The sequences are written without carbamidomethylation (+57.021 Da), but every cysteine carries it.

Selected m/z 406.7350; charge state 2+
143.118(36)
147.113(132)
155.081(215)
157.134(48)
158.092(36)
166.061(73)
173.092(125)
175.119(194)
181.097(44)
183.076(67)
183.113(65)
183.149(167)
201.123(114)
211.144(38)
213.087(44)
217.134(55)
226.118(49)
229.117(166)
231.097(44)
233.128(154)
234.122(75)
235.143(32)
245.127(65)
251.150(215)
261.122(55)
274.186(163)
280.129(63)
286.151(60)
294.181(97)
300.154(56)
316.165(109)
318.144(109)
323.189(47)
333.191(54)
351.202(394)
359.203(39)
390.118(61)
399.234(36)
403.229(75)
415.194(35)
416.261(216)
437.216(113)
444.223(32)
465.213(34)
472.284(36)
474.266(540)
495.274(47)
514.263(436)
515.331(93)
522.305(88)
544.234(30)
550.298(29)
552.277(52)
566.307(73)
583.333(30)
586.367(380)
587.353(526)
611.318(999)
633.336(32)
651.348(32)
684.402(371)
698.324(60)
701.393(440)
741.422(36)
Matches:
#1 AGPLAEVR 99%
Molecular formula: C35H61N11O11
Monoisotopic mass: 811.4552 Da
Precursor mass error: +0.3 ppm
Bond coverage: 7 of 7
Peak identities:
* 158.092 = y1-NH3
* 175.119 = y1
* 226.118 = b3
* 274.186 = y2
* 294.181 = y5++
* 300.154 = internal-AEV
* 403.229 = y3
* 474.266 = y4
* 587.353 = y5
* 684.402 = y6
* 741.422 = y7

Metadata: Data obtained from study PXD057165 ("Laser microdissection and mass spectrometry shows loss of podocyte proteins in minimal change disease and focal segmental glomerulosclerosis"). Taxonomy: Homo sapiens. Digestion: trypsin. Instrument of acquisition: Q Exactive.